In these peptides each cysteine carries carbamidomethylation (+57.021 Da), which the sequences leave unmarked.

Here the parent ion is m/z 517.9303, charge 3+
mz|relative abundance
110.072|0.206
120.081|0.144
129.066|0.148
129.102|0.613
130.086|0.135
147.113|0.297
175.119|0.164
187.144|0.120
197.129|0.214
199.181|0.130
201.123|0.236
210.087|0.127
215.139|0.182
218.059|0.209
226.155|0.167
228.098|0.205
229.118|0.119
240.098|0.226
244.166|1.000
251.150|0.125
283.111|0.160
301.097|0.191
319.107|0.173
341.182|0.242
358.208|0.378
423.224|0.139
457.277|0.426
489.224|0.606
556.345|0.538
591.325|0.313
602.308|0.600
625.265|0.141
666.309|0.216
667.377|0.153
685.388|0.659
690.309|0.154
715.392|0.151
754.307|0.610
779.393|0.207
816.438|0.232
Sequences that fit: {"M[+15.9949]YKGEEIEVVNPK": "almost certain"}
Bond coverage: 8 of 12
From protein: Peptidase U32 (Cthe_1010, A3DE63)
Location: 348-360
Measured neutral mass: 1550.769 Da
Labelled peaks:
| m/z | ion |
|---|---|
| 244.166 | y2 |
| 685.388 | y6 |
| 129.102 | y1-H2O |
| 754.307 | b6 |
| 556.345 | y5 |
| 457.277 | y4 |
| 358.208 | y3 |
| 147.113 | y1 |
| 341.182 | y3-NH3 |
| 201.123 | internal EV-CO |
| 226.155 | y2-H2O |
| 283.111 | a2 |
| 690.309 | b6-CH4SO |
| 667.377 | y6-H2O |
| 625.265 | b5 |
| 130.086 | y1-NH3 |
| 229.118 | internal EV |

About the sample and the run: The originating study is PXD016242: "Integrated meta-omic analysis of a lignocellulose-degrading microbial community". Protein digestion was performed with trypsin. Precursors were fragmented using HCD; instrument: Q Exactive.